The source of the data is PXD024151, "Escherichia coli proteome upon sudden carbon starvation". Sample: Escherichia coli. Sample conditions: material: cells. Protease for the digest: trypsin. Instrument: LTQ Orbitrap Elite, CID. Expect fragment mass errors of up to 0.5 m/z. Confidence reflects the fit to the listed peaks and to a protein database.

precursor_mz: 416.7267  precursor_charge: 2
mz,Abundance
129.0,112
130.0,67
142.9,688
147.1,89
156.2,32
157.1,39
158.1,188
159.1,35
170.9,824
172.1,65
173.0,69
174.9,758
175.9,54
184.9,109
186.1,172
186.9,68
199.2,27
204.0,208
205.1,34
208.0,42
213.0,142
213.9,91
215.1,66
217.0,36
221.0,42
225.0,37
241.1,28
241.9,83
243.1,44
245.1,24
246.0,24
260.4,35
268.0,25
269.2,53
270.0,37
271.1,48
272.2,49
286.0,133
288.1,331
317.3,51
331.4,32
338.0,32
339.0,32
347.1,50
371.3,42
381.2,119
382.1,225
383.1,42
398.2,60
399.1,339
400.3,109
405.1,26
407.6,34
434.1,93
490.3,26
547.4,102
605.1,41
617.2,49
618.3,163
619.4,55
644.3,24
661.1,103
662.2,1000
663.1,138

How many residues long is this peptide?
Length: 8 residues.

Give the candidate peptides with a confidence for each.
AVDLSAEK
Confidence: 99%

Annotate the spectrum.
y6 662.2 | b2 170.9 | a2 142.9 | b4 399.1 | y6 13C 663.1 | b3 286.0 | y7++ or b4-H2O 381.2 | y1-H2O 129.0 | b4 13C 400.3 | y5 547.4 | y4 434.1 | y1 147.1 | y3 347.1 | b3-H2O 268.0 | y6-H2O 644.3

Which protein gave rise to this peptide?
Protein YhfA (yhfA, P0ADX3), residues 104 to 111.

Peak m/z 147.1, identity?
m/z 147.1 is labelled y1, which refers to the last residue (K), charge 1+.

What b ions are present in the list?
b2, b3 and b4.